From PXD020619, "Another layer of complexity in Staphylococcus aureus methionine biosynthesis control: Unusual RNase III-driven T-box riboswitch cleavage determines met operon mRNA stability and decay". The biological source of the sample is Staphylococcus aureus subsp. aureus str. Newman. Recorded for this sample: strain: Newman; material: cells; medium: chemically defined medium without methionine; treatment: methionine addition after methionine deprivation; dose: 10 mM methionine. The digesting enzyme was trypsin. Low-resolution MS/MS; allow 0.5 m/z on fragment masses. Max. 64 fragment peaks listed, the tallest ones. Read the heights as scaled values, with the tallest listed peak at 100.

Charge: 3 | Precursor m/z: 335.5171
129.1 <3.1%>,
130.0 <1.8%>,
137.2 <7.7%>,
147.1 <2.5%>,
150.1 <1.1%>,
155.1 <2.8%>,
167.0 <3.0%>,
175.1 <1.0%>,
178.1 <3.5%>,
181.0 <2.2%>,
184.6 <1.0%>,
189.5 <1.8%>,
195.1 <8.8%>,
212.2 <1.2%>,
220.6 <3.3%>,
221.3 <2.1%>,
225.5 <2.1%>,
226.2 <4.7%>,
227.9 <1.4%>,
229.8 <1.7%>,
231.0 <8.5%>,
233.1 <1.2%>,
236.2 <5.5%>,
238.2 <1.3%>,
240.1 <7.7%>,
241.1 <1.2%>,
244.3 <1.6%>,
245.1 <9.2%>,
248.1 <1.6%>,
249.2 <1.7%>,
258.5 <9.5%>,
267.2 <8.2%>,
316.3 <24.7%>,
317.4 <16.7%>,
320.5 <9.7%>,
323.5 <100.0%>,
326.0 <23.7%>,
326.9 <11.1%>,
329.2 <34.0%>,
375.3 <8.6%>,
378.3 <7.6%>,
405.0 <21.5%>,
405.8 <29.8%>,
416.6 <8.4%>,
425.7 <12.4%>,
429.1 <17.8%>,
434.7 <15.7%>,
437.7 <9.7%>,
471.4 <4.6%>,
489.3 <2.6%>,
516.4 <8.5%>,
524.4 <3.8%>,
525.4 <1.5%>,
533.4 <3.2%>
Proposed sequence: GHR[Label:13C(6)15N(4)]QPYTK[Label:13C(6)15N(2)]
Conf.: probable
Could also be: none
Mods: a heavy SILAC label on R3 and a heavy SILAC label on K8
Formula: C31[13C]12H67N9[15N]6O12
Monoisotopic mass: 1003.5318 Da
Precursor error: -2.3 ppm
Backbone bonds with an ion: 4 of 7
Protein's organism: Staphylococcus aureus
Precursor neutral mass: 1003.529 Da
Assignments:
y1-18 137.2
y1 155.1
b2 195.1
b4^2 245.1
y4^2 258.5
b6^2 375.3
y6^2 405.8
b7^2 425.7
b4 489.3
y4 516.4